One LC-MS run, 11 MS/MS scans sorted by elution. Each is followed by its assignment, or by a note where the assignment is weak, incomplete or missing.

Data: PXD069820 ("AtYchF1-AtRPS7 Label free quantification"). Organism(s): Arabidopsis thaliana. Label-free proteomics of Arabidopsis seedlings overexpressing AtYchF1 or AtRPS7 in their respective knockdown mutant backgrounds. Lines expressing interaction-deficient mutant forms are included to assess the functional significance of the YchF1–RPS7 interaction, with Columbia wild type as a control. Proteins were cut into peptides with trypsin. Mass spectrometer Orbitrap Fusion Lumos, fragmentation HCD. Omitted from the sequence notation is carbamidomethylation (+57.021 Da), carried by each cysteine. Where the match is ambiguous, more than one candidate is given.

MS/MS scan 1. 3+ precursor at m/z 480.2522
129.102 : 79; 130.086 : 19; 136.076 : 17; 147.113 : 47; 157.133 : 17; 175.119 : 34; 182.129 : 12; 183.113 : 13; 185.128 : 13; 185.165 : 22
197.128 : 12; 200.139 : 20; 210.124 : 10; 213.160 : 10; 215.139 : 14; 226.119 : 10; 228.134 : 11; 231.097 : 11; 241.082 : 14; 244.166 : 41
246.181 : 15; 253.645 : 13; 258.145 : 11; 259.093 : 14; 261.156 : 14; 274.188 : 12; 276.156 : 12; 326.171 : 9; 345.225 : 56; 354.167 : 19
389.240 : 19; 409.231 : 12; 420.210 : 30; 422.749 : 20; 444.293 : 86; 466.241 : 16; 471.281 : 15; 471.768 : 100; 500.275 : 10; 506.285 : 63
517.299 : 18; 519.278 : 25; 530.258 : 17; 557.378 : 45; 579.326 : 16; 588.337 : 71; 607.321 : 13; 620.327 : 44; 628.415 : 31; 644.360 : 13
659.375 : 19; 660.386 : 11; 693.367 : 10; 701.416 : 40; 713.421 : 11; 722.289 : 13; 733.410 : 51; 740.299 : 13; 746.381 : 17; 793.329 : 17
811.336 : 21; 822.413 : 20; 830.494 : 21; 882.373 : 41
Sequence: NQHASDSAALVAVR (prob. 99%)
Mass error: +1.6 ppm
Ion assignments:
  444.293 y4
  345.225 y3
  557.378 y5
  882.373 b9
  175.119 y1
  628.415 y6
  811.336 b8
  793.329 b8-H2O
  740.299 b7
  722.289 b7-H2O
  274.188 y2
Another precursor seems to contribute: HITNINELPPHR (3+), giving y3 409.231, b4 466.241, y4 506.285, b5 579.326, b6 693.367, b7 822.413

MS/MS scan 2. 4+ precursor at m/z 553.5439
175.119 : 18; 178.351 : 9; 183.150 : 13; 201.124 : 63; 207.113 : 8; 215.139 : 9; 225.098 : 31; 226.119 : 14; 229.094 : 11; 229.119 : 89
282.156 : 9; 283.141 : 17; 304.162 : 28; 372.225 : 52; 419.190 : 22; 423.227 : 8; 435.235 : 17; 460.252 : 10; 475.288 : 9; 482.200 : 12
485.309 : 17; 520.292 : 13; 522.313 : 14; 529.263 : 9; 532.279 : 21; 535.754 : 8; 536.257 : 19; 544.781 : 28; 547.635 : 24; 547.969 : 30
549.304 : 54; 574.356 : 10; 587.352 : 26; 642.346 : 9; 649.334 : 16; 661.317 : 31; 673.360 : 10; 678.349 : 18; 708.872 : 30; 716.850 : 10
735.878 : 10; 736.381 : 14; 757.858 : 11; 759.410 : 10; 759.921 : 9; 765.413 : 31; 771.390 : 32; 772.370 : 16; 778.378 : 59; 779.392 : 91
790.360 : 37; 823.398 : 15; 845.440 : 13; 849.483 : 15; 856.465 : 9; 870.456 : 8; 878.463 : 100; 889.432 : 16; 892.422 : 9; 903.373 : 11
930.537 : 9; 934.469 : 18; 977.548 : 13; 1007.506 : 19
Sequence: no peptide assigned

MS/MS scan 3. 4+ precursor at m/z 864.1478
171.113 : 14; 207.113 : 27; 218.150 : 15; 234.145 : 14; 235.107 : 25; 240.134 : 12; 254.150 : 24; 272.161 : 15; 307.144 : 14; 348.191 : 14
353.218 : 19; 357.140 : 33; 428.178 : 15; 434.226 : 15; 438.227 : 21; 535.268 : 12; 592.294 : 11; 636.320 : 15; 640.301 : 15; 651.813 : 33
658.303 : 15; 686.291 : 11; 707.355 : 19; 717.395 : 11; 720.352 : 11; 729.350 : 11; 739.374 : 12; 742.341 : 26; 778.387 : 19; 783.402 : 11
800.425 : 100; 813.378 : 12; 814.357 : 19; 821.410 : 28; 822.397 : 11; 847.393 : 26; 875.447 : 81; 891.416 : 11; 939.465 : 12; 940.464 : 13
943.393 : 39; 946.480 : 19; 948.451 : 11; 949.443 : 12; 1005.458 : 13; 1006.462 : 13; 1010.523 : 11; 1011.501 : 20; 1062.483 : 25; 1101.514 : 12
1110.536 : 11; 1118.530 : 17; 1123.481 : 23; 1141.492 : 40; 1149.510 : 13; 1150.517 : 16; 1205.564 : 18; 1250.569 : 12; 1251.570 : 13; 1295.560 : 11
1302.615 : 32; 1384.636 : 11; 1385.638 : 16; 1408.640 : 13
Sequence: AYGAEGHQEPTPGLGGGSTDAPTPSGDAPAATTTDAK (prob. 99%)
Mass error: +0.5 ppm
Ion assignments:
  875.447 y9
  1141.492 b11
  943.393 b9
  651.813 y14++
  357.140 internal-PSGD
  1302.615 y14
  207.113 a2
  742.341 y16-NH3++
  235.107 b2
  1123.481 b11-H2O
  438.227 y9++
  946.480 y10
  814.357 b8
  778.387 y8
  707.355 y7
  1205.564 y13
  1118.530 y12
  1385.638 y15-H2O
  636.320 y6
  434.226 y4
  428.178 internal-PSGDA
  218.150 y2
  171.113 internal-GL
  1408.640 b14
  1101.514 y12-NH3
  535.268 y5
  240.134 internal-APA
  1384.636 y30++
  1295.560 b13
  686.291 b7
Another precursor seems to contribute: LASVPSGGGGGVAVASATSGGGGGGGASAAESK (3+), giving y2 234.145, b3 272.161, y6 592.294, y8 720.352, b10 783.402, y11 891.416, y13 1005.458, b13 1010.523, y14 1062.483, y15 1149.510

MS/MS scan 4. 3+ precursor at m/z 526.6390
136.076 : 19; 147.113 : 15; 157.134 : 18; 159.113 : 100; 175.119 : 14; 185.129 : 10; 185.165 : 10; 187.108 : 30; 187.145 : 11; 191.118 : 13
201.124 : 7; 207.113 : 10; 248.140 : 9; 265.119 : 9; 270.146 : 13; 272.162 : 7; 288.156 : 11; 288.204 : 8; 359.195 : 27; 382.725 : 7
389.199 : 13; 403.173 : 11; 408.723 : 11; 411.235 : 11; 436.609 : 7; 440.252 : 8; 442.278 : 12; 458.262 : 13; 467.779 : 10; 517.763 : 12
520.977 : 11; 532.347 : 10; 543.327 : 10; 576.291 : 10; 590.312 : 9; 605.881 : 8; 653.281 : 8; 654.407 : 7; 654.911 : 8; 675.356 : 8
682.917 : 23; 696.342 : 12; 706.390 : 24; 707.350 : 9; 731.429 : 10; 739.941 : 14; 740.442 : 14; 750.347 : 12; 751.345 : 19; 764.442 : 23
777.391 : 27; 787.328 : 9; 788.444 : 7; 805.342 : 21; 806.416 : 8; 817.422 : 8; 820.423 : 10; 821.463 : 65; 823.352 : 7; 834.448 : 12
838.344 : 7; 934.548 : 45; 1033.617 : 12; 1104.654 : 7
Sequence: SVSSLAVIGPNAHVVK (prob. 90%)
Mass error: +0.9 ppm
Ion assignments:
  159.113 a2
  821.463 y8
  934.548 y9
  187.108 b2
  359.195 internal-SSLA
  764.442 y7
  147.113 y1
  270.146 internal-SSL-H2O
  1033.617 y10
  288.156 internal-SSL
  411.235 y8++
  467.779 y9++
  382.725 y7++
  1104.654 y11
  272.162 internal-SLA

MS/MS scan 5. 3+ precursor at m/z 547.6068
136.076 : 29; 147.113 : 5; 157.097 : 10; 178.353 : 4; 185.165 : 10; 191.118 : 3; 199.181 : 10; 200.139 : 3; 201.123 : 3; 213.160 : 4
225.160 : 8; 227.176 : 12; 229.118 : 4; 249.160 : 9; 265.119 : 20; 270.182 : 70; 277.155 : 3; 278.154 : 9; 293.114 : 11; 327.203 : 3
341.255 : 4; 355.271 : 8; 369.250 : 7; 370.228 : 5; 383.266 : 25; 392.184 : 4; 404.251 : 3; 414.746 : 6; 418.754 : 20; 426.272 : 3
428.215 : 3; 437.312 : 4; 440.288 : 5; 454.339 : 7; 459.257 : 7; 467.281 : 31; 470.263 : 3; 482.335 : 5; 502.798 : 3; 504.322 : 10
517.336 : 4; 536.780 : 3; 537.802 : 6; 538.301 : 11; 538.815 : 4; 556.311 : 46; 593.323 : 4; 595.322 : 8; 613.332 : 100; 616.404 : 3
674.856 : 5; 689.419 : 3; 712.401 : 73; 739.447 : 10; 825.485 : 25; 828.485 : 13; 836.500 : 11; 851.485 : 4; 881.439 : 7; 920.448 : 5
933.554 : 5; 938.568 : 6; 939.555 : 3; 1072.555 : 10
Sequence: YEYLDEPDVLKEK (prob. 99%)
Mass error: +0.3 ppm
Ion assignments:
  136.076 imm. Y
  265.119 a2
  828.485 y7
  293.114 b2
  1072.555 y9
  414.746 y7++
  147.113 y1
  674.856 y11++
  593.323 y10++
  517.336 y4
  470.263 y8-H2O++
  404.251 y3
  616.404 y5
  536.780 y9++
Another precursor seems to contribute: YKEISGQNIFAPPPEIKPR (4+), giving y6 739.447, y7 836.500, b8 920.448, y8 933.554

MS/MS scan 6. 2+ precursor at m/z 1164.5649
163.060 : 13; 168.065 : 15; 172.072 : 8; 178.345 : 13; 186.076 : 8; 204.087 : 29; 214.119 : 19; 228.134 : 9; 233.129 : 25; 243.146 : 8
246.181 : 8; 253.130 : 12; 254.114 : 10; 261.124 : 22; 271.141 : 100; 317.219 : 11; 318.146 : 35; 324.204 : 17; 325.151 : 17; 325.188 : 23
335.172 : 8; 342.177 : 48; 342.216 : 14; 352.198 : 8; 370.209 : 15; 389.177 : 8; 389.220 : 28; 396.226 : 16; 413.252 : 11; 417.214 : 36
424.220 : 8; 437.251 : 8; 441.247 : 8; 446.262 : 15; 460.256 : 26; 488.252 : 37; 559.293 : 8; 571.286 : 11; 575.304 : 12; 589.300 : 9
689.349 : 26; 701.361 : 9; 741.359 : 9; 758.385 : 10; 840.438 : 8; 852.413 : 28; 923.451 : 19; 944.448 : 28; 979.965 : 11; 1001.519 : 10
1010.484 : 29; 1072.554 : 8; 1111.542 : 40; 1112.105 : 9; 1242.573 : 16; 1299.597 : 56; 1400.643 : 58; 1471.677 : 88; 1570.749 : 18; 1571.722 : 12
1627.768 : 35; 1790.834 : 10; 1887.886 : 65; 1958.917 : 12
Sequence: VNGVAPYGVATGMTSAYNEEAVK (prob. 99%)
Mass error: +2.1 ppm
Ion assignments:
  271.141 b3
  1471.677 y14
  1887.886 y18
  1400.643 y13
  1299.597 y12
  342.177 internal-NGVA
  488.252 internal-PYGVA
  417.214 internal-PYGV
  1627.768 y16
  318.146 internal-PYG
  1010.484 y9
  852.413 y7
  944.448 y18++
  689.349 y6
  233.129 internal-PY-CO
  325.188 internal-GVAP
  261.124 internal-PY
  214.119 b2
  923.451 y8
  1570.749 y15
  1242.573 y11
  446.262 y4
  370.209 b4
  342.216 a4
  1958.917 y19
  575.304 y5
  253.130 b3-H2O
  979.965 y19++
  317.219 y3
  413.252 a5
  758.385 b8
  1790.834 y17
  254.114 b3-NH3
  741.359 b8-NH3
  701.361 b7
  589.300 internal-PYGVAT
  228.134 internal-GVA
  352.198 b4-H2O
  441.247 b5
  172.072 internal-NG
  246.181 y2
  424.220 b5-NH3
  243.146 a3

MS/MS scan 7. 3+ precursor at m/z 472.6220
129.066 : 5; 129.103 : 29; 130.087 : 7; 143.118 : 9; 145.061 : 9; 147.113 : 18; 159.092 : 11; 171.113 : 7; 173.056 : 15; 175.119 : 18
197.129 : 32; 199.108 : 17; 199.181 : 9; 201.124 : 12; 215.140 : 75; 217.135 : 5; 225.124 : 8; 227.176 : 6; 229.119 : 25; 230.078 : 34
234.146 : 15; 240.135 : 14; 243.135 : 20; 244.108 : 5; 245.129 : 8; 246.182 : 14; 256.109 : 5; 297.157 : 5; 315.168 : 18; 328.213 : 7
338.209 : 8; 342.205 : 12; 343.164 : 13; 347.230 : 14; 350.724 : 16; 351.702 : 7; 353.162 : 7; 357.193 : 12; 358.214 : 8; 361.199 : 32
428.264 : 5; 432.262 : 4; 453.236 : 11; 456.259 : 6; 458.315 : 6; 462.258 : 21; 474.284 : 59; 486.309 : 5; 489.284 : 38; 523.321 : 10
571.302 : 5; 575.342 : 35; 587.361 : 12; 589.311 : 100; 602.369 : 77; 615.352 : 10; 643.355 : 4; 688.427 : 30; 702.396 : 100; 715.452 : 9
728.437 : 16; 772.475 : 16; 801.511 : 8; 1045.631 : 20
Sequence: IEKPFILLDLSK (prob. 99%)
Mass error: +0.4 ppm
Ion assignments:
  215.140 a2
  575.342 y5
  688.427 y6
  129.103 y1-H2O
  462.258 y4
  243.135 b2
  1045.631 y9
  147.113 y1
  728.437 b6
  234.146 y2
  347.230 y3
  587.361 a5
  342.205 internal-LLD
  615.352 b5
  523.321 y9++
  225.124 b2-H2O
  358.214 internal-PFI
  801.511 y7
  130.087 y1-NH3
  486.309 internal-KPFI
Another precursor seems to contribute: DGGILGWVK (2+), giving b2 173.056, b3 230.078, y2 246.182, b4 343.164, y3 432.262, y4 489.284, y5 602.369, y6 715.452, y7 772.475

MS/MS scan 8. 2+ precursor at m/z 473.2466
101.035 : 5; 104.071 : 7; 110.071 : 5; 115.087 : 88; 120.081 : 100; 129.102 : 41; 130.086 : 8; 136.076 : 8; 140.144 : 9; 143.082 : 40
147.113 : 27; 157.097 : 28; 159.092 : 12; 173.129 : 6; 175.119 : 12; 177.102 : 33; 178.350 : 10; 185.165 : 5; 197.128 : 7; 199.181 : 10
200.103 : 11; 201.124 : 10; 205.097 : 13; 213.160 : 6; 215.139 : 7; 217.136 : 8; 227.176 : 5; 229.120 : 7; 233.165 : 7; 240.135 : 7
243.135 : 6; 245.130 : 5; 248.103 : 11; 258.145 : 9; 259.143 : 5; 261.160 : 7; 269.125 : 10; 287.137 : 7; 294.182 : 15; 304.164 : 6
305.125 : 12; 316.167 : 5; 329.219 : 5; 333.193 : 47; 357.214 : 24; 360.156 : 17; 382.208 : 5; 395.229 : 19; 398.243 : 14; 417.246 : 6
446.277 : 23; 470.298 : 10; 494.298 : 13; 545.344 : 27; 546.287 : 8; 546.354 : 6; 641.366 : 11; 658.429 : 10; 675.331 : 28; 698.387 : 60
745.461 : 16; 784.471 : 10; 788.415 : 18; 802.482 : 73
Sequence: none found

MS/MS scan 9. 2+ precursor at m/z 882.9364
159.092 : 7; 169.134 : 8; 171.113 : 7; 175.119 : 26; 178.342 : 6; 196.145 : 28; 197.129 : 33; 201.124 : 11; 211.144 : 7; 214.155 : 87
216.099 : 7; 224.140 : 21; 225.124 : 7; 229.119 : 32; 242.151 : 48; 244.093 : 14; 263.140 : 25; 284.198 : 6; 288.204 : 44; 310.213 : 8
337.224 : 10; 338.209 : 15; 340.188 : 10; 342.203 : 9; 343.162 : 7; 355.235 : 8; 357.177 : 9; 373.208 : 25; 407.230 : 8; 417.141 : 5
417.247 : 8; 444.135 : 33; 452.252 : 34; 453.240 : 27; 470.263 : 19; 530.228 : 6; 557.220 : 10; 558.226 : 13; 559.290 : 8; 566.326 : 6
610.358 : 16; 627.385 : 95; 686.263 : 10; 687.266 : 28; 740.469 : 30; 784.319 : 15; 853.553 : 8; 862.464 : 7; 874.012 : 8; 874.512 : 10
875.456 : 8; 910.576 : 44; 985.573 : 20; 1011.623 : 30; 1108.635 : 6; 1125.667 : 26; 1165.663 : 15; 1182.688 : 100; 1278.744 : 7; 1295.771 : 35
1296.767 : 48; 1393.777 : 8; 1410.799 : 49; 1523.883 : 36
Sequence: unknown
Part of the spectrum fits: QIIDLGNTGLLPLEIR (2+), giving y1 175.119, b2 242.151, y2 288.204, b3 355.235, y3 417.247, b4 470.263, y5 627.385, y6 740.469, y7 853.553, y8 910.576, y9 1011.623, y10 1125.667, y11 1182.688, y12 1295.771, y13 1410.799, y14 1523.883

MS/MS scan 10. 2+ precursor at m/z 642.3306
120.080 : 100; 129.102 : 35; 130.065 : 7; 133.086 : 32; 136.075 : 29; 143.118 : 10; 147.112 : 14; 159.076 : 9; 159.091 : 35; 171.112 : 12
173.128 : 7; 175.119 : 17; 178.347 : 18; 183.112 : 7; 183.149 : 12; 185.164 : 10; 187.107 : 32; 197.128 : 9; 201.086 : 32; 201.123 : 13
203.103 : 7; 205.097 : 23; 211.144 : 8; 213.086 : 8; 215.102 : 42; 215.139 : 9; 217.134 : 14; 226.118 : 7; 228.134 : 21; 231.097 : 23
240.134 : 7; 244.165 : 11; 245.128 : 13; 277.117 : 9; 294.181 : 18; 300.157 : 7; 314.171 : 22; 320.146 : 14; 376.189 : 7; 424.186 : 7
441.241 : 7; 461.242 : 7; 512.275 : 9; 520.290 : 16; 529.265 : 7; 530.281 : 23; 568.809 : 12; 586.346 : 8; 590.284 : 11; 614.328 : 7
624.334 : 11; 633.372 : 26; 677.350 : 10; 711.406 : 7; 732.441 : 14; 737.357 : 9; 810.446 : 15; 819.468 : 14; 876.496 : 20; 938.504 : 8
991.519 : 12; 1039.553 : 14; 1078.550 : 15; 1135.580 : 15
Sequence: no confident match

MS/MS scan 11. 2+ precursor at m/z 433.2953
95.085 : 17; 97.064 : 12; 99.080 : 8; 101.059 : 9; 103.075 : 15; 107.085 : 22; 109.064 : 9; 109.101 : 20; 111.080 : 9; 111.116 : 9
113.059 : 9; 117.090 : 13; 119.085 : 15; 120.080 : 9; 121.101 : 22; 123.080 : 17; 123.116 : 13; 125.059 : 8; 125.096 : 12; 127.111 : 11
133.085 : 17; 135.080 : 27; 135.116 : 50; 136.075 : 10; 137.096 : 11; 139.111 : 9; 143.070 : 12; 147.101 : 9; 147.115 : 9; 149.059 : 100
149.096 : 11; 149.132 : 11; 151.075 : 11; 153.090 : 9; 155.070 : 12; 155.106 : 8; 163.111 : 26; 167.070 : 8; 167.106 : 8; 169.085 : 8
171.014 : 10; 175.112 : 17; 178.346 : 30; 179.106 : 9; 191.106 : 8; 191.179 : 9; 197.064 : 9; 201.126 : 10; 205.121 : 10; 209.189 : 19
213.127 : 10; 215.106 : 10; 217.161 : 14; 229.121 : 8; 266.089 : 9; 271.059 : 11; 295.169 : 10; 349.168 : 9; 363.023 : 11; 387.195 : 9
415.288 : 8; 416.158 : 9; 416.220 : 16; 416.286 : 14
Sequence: no confident match